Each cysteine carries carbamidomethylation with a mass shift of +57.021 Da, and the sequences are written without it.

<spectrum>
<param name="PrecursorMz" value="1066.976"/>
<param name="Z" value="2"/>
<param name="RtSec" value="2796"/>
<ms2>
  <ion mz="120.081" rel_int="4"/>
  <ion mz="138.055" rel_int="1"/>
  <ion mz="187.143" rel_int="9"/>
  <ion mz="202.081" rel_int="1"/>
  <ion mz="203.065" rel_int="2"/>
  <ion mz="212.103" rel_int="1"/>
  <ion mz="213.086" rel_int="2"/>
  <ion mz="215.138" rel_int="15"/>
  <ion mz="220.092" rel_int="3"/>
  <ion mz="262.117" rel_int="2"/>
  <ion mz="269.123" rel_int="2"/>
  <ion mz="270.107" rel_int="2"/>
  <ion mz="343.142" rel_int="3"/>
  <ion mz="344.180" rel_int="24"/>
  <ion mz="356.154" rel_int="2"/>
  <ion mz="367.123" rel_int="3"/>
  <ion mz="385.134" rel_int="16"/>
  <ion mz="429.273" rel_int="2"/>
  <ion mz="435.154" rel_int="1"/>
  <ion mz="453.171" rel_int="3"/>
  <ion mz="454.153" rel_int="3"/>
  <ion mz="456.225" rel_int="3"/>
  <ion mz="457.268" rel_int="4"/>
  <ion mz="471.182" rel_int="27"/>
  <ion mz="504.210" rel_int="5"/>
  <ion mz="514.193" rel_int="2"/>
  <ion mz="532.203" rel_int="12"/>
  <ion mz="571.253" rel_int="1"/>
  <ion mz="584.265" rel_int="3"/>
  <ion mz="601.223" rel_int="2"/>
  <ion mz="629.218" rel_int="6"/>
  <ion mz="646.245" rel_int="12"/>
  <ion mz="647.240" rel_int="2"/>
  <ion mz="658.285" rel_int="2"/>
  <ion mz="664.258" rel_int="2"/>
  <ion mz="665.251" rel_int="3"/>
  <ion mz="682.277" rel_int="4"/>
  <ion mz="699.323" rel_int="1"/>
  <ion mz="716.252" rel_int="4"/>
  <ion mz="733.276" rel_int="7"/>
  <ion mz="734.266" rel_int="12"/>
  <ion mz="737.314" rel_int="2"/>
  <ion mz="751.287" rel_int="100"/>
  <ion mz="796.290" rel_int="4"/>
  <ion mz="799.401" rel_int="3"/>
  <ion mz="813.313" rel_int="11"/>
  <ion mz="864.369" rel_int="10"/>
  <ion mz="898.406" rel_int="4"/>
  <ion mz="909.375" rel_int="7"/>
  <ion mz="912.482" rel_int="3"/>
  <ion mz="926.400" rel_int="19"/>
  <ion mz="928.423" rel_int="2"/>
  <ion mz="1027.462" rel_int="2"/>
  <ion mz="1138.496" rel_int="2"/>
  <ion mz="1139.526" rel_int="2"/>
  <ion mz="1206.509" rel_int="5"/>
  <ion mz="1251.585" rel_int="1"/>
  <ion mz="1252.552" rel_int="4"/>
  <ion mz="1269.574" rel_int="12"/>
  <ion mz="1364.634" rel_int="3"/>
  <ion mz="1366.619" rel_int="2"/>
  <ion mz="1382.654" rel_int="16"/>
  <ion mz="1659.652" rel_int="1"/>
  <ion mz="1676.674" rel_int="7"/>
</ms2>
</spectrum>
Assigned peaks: y(2) = 220.092, y(7) = 751.287, y(8) = 864.369, y(11) = 1206.509, y(16) = 1676.674, b(2) = 215.138, b(3) = 344.180, b(4) = 457.268, b(12) = 1269.574, b(13) = 1382.654, y(2)-18 = 202.081, y(2)-17 = 203.065, y(7)-18 = 733.276, y(7)-17 = 734.266, y(16)-17 = 1659.652, b(12)-17 = 1252.552, b(13)-18 = 1364.634, a(2) = 187.143, a(4) = 429.273, PN internal = 212.103, DP internal = 213.086, FN internal = 262.117, PGN internal = 269.123, PDG internal = 270.107, PNM internal = 343.142, PGNS internal = 356.154, PDGD internal = 385.134, PNMI internal = 456.225, PGNSD internal = 471.182, PDGDF internal = 532.203, PDGDFN internal = 646.245, imm(F) = 120.081
Leading candidate: TLEIPGNSDPNMIPDGDFNS [90%]
Modifications: none
Chemical formula: C90H137N23O35S
Share of listed intensity explained: 74%
Cleavages seen: 7 of 19
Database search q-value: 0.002
Observed mass: 2131.937 Da

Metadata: The biological source of the sample is Homo sapiens. Conditions of this sample: material: serum. Prep note: protease digestion skipped. Acquisition was done on Q Exactive.